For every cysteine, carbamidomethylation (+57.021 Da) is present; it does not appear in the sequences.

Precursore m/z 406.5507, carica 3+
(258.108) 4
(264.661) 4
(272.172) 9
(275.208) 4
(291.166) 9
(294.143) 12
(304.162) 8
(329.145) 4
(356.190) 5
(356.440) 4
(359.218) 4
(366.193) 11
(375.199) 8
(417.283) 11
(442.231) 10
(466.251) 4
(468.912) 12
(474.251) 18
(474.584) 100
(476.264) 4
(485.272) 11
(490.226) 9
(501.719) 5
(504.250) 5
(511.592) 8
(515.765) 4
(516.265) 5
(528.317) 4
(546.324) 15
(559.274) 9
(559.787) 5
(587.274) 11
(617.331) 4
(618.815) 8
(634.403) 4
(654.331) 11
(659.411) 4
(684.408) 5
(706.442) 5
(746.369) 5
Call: TEQEAIEAAKK
Match probability: 90%
Competing matches: n/a
Mods: none; Molecular formula: C51H88N14O20; Mass error: +0.3 ppm; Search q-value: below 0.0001
Ions assigned: 264.661 [y5-H2O^2], 275.208 [y2], 417.283 [y4], 485.272 [y9-H2O^2], 528.317 [y5-H2O], 546.324 [y5], 659.411 [y6]

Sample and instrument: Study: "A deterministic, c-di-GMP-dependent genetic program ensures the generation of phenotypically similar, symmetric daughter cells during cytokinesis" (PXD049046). The sample material stems from Myxococcus xanthus. The sample: material: cells; treatment: biotin 100 µM and cephalexin 35 µg/ml; time: 4 h; medium: 1% CTT liquid medium; extract: streptavidin enrichment of biotinylated proteins, on-bead tryptic digest. Enzyme: trypsin. Acquired on Orbitrap Exploris 480 with HCD.